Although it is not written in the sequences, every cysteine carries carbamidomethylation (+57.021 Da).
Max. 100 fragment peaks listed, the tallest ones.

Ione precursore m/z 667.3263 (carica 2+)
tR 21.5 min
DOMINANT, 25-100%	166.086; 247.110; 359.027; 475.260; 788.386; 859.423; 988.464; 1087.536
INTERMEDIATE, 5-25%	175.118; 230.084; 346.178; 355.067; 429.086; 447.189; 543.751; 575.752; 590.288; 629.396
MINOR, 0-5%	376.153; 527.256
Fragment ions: y7 788.386, b2 247.110, y10 1087.536, y4 475.260, y8 859.423, y9 988.464, b3 346.178, y1 175.118, int M[+15.9949]VEA 447.189, y5 590.288, int M[+15.9949]VE 376.153
Likeliest peptide: VM[+15.9949]VEAPTDTQAR
Assignment confidence: very high
Competing matches: none found
Monoisotopic mass: 1332.6344 Da; Precursor mass error: +2.8 ppm; Matched intensity: 62%; Backbone bonds with an ion: 7 of 11; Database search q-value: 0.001

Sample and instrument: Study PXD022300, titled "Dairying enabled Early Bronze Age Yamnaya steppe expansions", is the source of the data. Experimental condition: organism: Homo sapiens; material: dental calculus (ancient). Protein cleavage by trypsin. What were the spectra measured on? Q Exactive HF.